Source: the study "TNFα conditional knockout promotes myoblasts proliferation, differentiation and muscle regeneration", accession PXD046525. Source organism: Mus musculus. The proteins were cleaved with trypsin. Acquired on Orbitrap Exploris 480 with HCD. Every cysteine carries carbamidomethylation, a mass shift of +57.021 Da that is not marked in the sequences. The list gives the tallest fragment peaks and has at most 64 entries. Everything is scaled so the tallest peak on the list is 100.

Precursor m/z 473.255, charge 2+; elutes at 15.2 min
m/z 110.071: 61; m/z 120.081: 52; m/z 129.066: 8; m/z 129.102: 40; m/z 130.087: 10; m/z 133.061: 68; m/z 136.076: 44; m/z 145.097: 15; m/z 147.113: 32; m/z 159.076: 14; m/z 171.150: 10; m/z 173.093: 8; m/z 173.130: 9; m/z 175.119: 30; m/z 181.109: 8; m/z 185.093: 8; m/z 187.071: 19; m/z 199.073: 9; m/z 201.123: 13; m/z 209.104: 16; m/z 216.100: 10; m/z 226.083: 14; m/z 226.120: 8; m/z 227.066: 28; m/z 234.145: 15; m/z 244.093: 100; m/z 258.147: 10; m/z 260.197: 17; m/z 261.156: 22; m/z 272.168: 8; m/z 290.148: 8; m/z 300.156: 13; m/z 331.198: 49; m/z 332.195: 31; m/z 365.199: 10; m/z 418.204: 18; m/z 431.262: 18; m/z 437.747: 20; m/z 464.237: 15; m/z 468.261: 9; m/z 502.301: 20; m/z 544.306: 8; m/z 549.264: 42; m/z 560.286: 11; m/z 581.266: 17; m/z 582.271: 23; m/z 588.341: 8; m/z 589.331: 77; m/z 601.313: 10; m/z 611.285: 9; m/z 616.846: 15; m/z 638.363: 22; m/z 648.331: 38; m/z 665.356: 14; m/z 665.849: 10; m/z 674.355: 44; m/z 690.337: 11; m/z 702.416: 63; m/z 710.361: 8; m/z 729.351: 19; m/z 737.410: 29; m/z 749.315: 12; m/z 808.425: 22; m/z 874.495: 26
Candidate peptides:
1) DQLSAVANK, probability 99%
PTMs: none | Explained intensity: 33% | Protein's organism: Mus musculus | Precursor neutral mass: 944.495 Da | Order not shown by the fragments: D1-Q2
Interpreted peaks:
| m/z | ion |
|---|---|
| 129.102 | y1-H2O |
| 130.087 | y1-NH3 |
| 147.113 | y1 |
| 216.100 | a2 |
| 226.083 | b2-H2O |
| 227.066 | b2-NH3 |
| 244.093 | b2 |
| 258.147 | internal-SAV |
| 261.156 | y2 |
| 332.195 | y3 |
| 431.262 | y4 |
| 502.301 | y5 |
| 589.331 | y6 |
| 702.416 | y7 |